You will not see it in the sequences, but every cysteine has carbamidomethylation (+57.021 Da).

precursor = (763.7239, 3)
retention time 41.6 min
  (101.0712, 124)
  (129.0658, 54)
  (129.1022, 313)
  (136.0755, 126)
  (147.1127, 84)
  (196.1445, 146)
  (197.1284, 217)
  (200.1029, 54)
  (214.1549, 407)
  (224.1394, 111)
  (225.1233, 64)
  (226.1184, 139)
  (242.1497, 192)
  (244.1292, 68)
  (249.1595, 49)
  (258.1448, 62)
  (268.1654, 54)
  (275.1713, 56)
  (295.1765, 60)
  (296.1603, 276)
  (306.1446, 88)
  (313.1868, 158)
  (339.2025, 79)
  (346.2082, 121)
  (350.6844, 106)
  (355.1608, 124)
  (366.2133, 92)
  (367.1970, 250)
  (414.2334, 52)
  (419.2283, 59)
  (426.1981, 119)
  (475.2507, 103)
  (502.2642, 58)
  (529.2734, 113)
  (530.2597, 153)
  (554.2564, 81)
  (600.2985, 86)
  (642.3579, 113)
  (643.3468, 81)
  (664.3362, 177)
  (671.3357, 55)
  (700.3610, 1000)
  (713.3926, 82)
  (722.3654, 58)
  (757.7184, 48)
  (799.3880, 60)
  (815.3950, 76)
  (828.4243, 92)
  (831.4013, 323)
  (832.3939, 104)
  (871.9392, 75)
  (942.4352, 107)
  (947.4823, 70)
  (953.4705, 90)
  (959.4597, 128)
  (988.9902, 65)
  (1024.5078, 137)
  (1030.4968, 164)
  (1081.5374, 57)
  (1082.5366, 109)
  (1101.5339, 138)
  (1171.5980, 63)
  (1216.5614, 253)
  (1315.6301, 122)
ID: QLAAYIADKVDAAQMPQEAQK [near certain]
Modifications: none
Precursor mass error: +1.2 ppm
Explained intensity: 84%
Bonds covered: 17 of 20
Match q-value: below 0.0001
Taxon: Homo sapiens
Observed mass: 2288.150 Da
Residues whose order the peaks leave open: Q1-L2, A7-D8, P16-Q17
Ion assignments:
mz,ion
147.1127,y1 +K
275.1713,y2 +Q
346.2082,y3 +A
475.2507,y4 +E
700.3610,y6 +PQ
350.6844,y6++
831.4013,y7 +M
959.4597,y8 +Q
1030.4968,y9 +A
1101.5339,y10 +A
1216.5614,y11 +D
1315.6301,y12 +V
722.3654,y13++ +K
815.3950,y15++ +AD
871.9392,y16++ +I
953.4705,y17++ +Y
988.9902,y18++ +A
1024.5078,y19++ +A
242.1497,b2 +QL
313.1868,b3 +A
129.1022,y1-H2O
258.1448,y2-NH3
942.4352,y8-NH3
224.1394,b2-H2O
225.1233,b2-NH3
295.1765,b3-H2O
296.1603,b3-NH3
366.2133,b4-H2O
367.1970,b4-NH3
529.2734,b5-H2O
530.2597,b5-NH3
642.3579,b6-H2O
643.3468,b6-NH3
713.3926,b7-H2O
828.4243,b8-H2O
1171.5980,b11-NH3
101.0712,a1
214.1549,a2
757.7184,p-H2O+++
200.1029,int AQ
226.1184,int PQ
244.1292,int DK
306.1446,int AAY
355.1608,int PQE
414.2334,int ADKV
419.2283,int LAAY
426.1981,int PQEA
554.2564,int PQEAQ
136.0755,immonium Y

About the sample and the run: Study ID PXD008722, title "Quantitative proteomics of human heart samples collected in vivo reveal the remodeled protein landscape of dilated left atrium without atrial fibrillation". Sample source (organism): Homo sapiens. Experimental condition: material: right atrium biopsy; clinical group: mitral valve regurgitation; fraction: 6. Protein cleavage by trypsin. Acquired on Q Exactive with HCD.